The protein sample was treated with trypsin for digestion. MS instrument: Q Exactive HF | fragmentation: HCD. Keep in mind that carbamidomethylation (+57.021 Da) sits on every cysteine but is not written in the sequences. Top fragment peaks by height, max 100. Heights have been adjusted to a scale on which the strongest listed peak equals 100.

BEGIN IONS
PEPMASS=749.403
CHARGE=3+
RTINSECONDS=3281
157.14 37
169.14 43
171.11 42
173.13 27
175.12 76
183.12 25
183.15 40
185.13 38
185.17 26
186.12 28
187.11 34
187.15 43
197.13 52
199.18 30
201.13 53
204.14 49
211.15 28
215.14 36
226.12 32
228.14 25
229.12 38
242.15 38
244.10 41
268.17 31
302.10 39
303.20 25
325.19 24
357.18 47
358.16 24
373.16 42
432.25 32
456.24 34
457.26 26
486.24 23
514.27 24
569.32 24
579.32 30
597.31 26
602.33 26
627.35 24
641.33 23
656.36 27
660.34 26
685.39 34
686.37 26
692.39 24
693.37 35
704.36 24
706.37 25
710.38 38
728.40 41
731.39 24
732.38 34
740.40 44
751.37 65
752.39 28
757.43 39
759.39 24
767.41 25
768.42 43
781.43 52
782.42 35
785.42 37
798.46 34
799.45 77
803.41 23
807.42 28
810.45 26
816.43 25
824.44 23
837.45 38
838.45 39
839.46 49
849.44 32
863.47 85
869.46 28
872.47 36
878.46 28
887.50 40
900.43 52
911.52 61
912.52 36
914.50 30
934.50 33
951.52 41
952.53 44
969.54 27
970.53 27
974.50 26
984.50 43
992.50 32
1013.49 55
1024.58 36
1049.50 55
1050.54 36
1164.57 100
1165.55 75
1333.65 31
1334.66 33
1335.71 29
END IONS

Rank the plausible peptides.
LATLGGSQALGLDGEIGNFEVGK 0.99

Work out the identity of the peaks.
204.14 (y2) | 303.20 (y3) | 432.25 (y4) | 579.32 (y5) | 693.37 (y6) | 863.47 (y8) | 992.50 (y9) | 1164.57 (y11) | 1334.66 (y13) | 185.13 (b2) | 728.40 (b8) | 799.45 (b9) | 912.52 (b10) | 969.54 (b11) | 186.12 (y2-H2O) | 187.11 (y2-NH3) | 732.38 (y7-H2O) | 974.50 (y9-H2O) | 751.37 (y15-NH3^2+) | 268.17 (b3-H2O) | 710.38 (b8-H2O) | 781.43 (b9-H2O) | 782.42 (b9-NH3) | 951.52 (b11-H2O) | 952.53 (b11-NH3) | 157.14 (a2) | 228.14 (internal-LGG) | 242.15 (internal-ALG)

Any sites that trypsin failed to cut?
None.